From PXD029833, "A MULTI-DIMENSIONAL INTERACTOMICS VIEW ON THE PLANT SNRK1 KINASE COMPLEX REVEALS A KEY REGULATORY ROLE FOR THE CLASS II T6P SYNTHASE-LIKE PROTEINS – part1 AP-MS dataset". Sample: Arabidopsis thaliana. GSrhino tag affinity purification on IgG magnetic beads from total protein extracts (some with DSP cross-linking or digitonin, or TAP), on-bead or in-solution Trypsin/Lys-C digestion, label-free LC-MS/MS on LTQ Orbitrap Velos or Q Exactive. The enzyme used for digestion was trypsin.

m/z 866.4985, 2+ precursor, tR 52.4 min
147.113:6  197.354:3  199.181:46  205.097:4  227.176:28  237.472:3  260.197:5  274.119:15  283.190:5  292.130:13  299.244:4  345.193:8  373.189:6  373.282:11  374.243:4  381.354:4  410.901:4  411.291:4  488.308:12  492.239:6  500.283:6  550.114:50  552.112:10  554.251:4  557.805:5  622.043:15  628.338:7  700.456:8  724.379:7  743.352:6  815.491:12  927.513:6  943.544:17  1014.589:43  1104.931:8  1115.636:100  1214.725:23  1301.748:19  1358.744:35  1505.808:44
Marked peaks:
y1+ 147.11
a2+ 199.18
int(FG) 205.10
b2+ 227.18
y2+ 260.20
int(FGS-H2O) 274.12
int(FGS) 292.13
y3+ 373.28
b3+ 374.24
y4+ 488.31
b5-H2O+ 500.28
y6+ 700.46
y7+ 815.49
y8+ 943.54
y9+ 1014.59
y10+ 1115.64
y12+ 1301.75
y13+ 1358.74
y14+ 1505.81
Rank 1: LIFGSVTAQDLVDIIK
Chance of being right: 99%
Mods: none; Chemical formula: C80H134N18O24; Theoretical neutral mass: 1730.9818 Da; Mass error: +0.4 ppm; Explained intensity: 70%; Bond coverage: 12 of 15; Neutral mass: 1730.982 Da; Residues the ladder does not order: S5-V6, L11-V12